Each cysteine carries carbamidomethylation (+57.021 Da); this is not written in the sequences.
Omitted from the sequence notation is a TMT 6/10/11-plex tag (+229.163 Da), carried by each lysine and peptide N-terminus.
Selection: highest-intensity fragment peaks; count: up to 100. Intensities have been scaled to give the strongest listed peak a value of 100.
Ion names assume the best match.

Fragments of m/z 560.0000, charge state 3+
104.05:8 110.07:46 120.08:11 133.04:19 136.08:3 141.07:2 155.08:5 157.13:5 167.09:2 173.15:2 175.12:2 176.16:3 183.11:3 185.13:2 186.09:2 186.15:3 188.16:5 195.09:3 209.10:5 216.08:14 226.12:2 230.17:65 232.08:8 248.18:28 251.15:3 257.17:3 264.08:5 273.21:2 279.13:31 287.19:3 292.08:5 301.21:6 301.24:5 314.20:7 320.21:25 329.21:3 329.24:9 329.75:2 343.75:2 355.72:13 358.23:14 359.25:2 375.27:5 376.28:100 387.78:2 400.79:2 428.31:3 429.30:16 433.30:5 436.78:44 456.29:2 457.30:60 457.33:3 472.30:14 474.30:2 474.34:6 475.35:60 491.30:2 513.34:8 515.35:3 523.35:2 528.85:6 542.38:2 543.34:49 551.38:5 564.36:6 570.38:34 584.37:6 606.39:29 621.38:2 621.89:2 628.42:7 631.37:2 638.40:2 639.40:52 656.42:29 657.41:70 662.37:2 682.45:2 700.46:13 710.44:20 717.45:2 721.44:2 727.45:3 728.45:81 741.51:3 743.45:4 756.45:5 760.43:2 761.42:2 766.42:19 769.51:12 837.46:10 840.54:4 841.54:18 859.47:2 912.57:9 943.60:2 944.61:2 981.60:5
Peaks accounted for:
376.28,y1 +K
475.35,y2 +V
606.39,y3 +M
766.42,y4 +C
837.46,y5 +A
301.21,b1 +A
358.23,b2 +G
457.30,b3 +V
570.38,b4 +I
657.41,b5 +S
728.45,b6 +A
841.54,b7 +L
912.57,b8 +A
359.25,y1-17
457.33,y2-18
639.40,b5-18
710.44,b6-18
273.21,a1
429.30,a3
542.38,a4
700.46,a6
157.13,internal-AL-28
185.13,internal-AL
232.08,internal-AC
264.08,internal-CM-28
292.08,internal-CM
104.05,imm(M)
133.04,imm(C(cam))
230.17,whole tag
Candidate: AGVISALACMVK [very high]
Modified residues: only the fixed ones; Calculated monoisotopic mass: 1676.9723 Da; Error: +3.5 ppm; Cleavages seen: 11 of 11; Protein's organism: Mus musculus; Measured neutral mass: 1676.978 Da

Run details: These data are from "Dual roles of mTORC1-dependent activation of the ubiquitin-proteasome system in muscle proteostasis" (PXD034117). Source species: Mus musculus. The sample: material: skeletal muscle. Digestion: trypsin. The instrument was Q Exactive HF.